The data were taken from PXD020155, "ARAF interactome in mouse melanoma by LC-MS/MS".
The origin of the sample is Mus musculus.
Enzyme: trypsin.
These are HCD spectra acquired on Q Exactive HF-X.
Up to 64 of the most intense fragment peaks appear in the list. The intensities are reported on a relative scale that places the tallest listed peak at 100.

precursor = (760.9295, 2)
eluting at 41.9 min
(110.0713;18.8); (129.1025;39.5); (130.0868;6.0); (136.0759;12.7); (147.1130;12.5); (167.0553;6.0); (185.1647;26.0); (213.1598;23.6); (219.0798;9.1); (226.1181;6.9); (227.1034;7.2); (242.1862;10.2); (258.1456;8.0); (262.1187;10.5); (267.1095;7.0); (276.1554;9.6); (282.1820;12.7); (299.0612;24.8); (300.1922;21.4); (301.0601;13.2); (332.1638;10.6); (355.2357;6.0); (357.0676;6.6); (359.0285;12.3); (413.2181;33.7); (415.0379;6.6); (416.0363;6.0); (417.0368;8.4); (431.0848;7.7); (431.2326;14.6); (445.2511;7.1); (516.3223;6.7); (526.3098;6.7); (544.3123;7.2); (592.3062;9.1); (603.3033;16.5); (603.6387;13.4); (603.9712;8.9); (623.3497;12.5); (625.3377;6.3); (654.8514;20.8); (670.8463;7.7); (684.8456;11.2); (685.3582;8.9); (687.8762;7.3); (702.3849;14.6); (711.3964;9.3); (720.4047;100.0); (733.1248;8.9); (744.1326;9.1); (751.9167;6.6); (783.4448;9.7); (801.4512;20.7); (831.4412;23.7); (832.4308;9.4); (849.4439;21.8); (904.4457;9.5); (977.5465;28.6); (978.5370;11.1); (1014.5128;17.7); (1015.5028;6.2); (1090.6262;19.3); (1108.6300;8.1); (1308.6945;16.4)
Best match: VLSMLKEPPLHEK - high
Mods: none
Elemental formula: C69H117N17O19S
Monoisotopic mass: 1519.8432 Da
Precursor error: +0.8 ppm
Matched intensity: 71%
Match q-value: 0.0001
Species: Mus musculus
Neutral mass: 1519.844 Da
Order not fixed by the main ion series: P9-L10
Annotated peaks: immonium H (110.0713), y1-H2O (129.1025), y1-NH3 (130.0868), y1 (147.1130), a2 (185.1647), b2 (213.1598), internal-SM (219.0798), internal-EP (227.1034), internal-LK (242.1862), y2-H2O (258.1456), internal-HE (267.1095), y2 (276.1554), b3-H2O (282.1820), b3 (300.1922), internal-LSM (332.1638), y3 (413.2181), b4 (431.2326), internal-LSML (445.2511), a5 (516.3223), b5-H2O (526.3098), b5 (544.3123), y5 (623.3497), y11++ (654.8514), b12++ (687.8762), y6-H2O (702.3849), y12++ (711.3964), y6 (720.4047), p-H2O++ (751.9167), b7-H2O (783.4448), b7 (801.4512), y7-H2O (831.4412), y7-NH3 (832.4308), y7 (849.4439), y8 (977.5465), b9-NH3 (978.5370), y9 (1090.6262), b10 (1108.6300), y11 (1308.6945)